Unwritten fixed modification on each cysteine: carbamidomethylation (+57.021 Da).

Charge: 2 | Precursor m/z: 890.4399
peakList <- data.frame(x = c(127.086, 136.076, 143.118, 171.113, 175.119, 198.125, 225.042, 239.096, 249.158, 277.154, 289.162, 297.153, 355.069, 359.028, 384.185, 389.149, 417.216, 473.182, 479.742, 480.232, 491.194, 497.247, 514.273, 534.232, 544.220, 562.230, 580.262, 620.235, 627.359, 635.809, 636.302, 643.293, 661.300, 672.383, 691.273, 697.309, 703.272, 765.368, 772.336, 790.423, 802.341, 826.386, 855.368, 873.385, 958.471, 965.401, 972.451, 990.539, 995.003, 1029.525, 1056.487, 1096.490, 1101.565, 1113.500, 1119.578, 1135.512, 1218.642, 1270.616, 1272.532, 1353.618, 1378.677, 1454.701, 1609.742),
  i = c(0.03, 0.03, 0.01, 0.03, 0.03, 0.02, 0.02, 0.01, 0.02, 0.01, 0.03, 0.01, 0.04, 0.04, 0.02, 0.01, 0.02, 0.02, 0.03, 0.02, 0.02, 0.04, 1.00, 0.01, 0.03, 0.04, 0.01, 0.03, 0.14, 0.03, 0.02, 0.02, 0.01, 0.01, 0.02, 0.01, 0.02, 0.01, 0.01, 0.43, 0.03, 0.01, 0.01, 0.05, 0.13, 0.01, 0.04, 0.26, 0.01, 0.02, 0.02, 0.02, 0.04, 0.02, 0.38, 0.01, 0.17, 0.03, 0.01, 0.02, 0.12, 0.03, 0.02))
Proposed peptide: VASGSCVETVYIPQGGR [very strong, 99%]
Formula: C75H122N22O26S | Calculated mass: 1778.8621 Da | Bond coverage: 11 of 16 | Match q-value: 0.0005 | Protein match: Dual-specificity RNA methyltransferase RlmN (rlmN, Q51385) | Location: 90-106 | Taxon: Pseudomonas aeruginosa | Precursor neutral mass: 1778.865 Da | Stretches of unproven order: V1-A2, S3-S5, T9-V10
Marked peaks: y1 at 175.119, y3 at 289.162, y4 at 417.216, y5 at 514.273, y6 at 627.359, y7 at 790.423, y9 at 990.539, y10 at 1119.578, y11 at 1218.642, y12 at 1378.677, b2 at 171.113, b6 at 562.230, b7 at 661.300, y5-NH3 at 497.247, y10-H2O at 1101.565, b4-H2O at 297.153, b5-H2O at 384.185, b6-H2O at 544.220, b7-H2O at 643.293, b8-H2O at 772.336, b9-H2O at 873.385, b10-H2O at 972.451, b11-H2O at 1135.512, a2 at 143.118, a6 at 534.232, internal YI-CO at 249.158, internal YI at 277.154, internal CVE at 389.149, immonium Y at 136.076

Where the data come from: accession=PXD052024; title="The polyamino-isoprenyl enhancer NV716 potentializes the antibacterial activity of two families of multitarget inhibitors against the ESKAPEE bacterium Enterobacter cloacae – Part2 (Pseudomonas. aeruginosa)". The sample is from Pseudomonas aeruginosa BWHPSA046. The sample: strain: PAO1; material: total cell lysate; extract: streptavidin enrichment of desthiobiotin-clicked proteins. Enzymatic digestion was performed using trypsin. Tandem mass spectra were obtained on Q Exactive Plus. Multiply charged fragments may be listed at their singly charged m/z, since the data were charge-deconvoluted.